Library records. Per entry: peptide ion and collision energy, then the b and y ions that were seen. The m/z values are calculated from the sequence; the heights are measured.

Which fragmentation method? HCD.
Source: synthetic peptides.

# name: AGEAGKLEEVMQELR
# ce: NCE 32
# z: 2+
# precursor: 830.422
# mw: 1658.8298
129.066 (11) b2
175.119 (15) y1
258.108 (42) b3
288.203 (23) y2
329.146 (15) b4
386.167 (10) b5
417.246 (8) y3
443.219 (2) b9++
514.262 (13) b6
545.304 (12) y4
627.346 (25) b7
637.842 (16) y10++
666.353 (18) y11++
676.345 (27) y5
701.872 (23) y12++
756.389 (9) b8
766.393 (7) y13++
775.413 (27) y6
794.904 (10) y14++
885.431 (6) b9
904.456 (38) y7
984.500 (6) b10
1033.498 (77) y8
1115.540 (3) b11
1146.582 (100) y9
1243.599 (2) b12
1274.677 (11) y10
1331.699 (26) y11
1372.641 (2) b13
1402.736 (6) y12
1485.725 (1) b14

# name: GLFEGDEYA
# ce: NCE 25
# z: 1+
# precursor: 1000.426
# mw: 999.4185
253.118 (33) y2
318.181 (47) b3
447.224 (35) b4
619.272 (63) b6
683.252 (41) y6
748.315 (93) b7
830.320 (54) y7
911.378 (100) b8

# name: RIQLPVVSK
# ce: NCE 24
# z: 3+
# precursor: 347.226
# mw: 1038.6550
147.113 (17) y1
199.629 (8) b3++
234.145 (18) y2
265.171 (42) y5++
270.192 (17) b2
304.698 (1) b5++
333.213 (28) y3
398.251 (100) b3
432.282 (15) y4
511.335 (42) b4
529.334 (62) y5
642.419 (3) y6